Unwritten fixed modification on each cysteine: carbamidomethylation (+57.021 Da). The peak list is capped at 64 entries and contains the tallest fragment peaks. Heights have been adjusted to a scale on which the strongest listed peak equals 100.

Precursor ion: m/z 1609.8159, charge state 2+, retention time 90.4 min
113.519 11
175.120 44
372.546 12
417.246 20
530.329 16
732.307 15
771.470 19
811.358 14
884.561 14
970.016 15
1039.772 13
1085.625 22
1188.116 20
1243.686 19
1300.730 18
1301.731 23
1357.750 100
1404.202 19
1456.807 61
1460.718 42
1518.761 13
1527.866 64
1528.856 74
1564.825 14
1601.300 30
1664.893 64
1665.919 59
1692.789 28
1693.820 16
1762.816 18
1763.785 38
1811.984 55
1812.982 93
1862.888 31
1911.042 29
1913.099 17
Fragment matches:
m/z 175.12: y1+
m/z 417.25: y3+
m/z 530.33: y4+
m/z 732.31: b7+
m/z 771.47: y7+
m/z 884.56: y8+
m/z 1085.63: y11+
m/z 1243.69: y13+
m/z 1300.73: y14+
m/z 1301.73: y14+ iso1
m/z 1357.75: y15+
m/z 1456.81: y16+
m/z 1527.87: y17+
m/z 1601.30: parent-NH3++
m/z 1664.89: y18+
m/z 1762.82: b16+
m/z 1811.98: y19+
m/z 1812.98: y19+ iso1
m/z 1911.04: y20+
Possible identities:
#1 LADNCTGLQGFMVFHAVGGGTGSGLGALLLER | 0.90
Calculated mass: 3217.6012 Da
Error: +5.0 ppm
Share of listed intensity explained: 62%
Bonds covered: 15 of 31
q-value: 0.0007
Neutral mass: 3217.617 Da
Stretches of unproven order: L1-G7, L8-M12, G20-T21, G22-G24, G26-L28, L30-E31

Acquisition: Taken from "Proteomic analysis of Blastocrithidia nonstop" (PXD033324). Sample conditions: organism: Blastocrithidia nonstop; strain: p57; material: cells; extract: tryptic peptides (FASP). Digestion of the proteins employed trypsin. Mass spectrometer: LTQ Orbitrap Elite. Fragmentation method: HCD.